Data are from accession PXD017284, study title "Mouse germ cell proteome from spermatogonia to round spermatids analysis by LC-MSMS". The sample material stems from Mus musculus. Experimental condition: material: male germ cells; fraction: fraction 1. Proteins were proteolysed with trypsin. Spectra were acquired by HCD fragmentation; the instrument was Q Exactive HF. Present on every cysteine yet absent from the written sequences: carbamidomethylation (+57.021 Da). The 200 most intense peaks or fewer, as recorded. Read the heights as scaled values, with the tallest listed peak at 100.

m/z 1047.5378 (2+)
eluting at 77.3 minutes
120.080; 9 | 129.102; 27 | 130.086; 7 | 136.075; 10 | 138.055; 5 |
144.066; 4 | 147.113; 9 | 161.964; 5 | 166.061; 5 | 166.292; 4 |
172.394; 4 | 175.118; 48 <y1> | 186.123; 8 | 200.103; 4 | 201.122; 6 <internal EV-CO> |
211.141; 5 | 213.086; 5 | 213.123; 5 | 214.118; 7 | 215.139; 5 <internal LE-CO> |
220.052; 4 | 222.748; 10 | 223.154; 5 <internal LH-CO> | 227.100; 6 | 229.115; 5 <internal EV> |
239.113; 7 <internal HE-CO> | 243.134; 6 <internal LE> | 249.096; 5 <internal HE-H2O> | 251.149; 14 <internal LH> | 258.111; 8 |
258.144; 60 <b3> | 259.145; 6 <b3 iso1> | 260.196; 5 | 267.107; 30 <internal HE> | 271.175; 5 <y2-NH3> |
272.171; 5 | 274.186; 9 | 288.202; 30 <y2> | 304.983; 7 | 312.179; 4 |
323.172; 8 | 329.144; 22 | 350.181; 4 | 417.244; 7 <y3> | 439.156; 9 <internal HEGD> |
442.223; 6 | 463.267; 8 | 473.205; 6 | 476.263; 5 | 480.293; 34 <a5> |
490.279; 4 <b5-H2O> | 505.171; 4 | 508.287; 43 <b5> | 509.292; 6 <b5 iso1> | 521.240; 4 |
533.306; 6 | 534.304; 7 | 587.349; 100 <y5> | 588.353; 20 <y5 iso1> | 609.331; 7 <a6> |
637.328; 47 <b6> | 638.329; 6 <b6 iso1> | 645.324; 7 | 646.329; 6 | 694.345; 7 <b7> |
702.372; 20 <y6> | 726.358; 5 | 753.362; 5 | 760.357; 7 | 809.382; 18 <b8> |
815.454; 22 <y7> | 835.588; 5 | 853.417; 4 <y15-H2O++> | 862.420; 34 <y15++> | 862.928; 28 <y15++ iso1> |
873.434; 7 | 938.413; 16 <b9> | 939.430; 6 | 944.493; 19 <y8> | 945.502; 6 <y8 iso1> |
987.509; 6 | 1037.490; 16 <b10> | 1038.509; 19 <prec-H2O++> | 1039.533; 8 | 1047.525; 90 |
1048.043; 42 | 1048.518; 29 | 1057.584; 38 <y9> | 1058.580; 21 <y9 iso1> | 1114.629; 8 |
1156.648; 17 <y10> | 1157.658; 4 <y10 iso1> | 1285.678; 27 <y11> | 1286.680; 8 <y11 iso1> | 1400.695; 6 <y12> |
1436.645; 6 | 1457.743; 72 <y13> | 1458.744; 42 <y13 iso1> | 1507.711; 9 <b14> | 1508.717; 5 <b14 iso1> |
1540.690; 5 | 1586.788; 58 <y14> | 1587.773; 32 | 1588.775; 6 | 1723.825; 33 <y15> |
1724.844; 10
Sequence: SGLLHEGDEVLEIN[Deamidated]GIEIR
Reliability: 99%
Elemental formula: C90H148N24O33
Mass error: -1.4 ppm
Explained intensity: 66%
Backbone bonds with an ion: 15 of 18
Protein match: Protein PALS1 (Pals1, Q9JLB2)
Species: Mus musculus
Order taken from the database: S1-L3, G15-I16